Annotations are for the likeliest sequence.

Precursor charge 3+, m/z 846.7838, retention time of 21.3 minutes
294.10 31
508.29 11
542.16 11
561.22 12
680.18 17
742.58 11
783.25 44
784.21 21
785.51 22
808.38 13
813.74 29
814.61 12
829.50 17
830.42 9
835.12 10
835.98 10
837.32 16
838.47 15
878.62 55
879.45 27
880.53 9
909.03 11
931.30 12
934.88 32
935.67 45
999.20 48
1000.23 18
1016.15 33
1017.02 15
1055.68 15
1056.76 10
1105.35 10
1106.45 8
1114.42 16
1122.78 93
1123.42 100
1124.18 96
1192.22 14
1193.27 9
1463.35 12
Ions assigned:
294.10,y2 +FK
508.29,y4 +VD
680.18,y6 +GD
808.38,y7 +K
878.62,y16++
934.88,y17++ +I
999.20,y18++ +K
1055.68,y19++ +L
742.58,y20+++ +D
785.51,y21+++ +E
542.16,b5
783.25,b7 +KI
1016.15,b19++
1123.42,b21++ +VD
784.21,b7 iso1
Best candidate: ALEDLKIPVTTTETFAKGDVDFK [probable]
PTMs: none
Chemical formula: C115H184N26O38
Calculated mass: 2537.3265 Da
Precursor mass error: +1.2 ppm
Bonds covered: 10 of 22
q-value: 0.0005

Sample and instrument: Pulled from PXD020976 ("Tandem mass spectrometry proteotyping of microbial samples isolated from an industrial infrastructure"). The protein sample was treated with trypsin for digestion. MS/MS acquired on LTQ Orbitrap. MS2 resolution: low (0.5 m/z tolerance).